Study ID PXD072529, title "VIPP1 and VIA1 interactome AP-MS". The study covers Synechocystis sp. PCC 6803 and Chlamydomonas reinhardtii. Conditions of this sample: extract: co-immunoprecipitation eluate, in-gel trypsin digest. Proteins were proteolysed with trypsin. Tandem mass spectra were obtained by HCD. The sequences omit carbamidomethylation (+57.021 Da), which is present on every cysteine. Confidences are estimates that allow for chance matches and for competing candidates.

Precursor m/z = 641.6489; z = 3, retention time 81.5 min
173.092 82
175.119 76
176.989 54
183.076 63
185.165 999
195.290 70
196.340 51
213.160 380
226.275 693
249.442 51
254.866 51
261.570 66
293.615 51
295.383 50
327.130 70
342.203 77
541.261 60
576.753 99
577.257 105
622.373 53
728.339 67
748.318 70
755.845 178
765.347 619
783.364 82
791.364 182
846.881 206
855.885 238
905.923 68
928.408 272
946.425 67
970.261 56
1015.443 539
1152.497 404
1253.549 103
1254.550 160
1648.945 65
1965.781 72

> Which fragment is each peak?
175.119  y1+ +R
765.347  y5+
928.408  y6+ +Y
1015.443  y7+ +S
1152.497  y8+ +H
576.753  y8++
1253.549  y9+ +T
755.845  y12++ +GSL
791.364  y13++ +A
855.885  y14++ +E
213.160  b2+ +LV
342.203  b3+ +E
748.318  y5-NH3+
846.881  y14-H2O++
185.165  a2+
577.257  y8++ iso1

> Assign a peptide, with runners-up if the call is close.
LVEAGSLTHSYPFCWR
Confidence: 0.90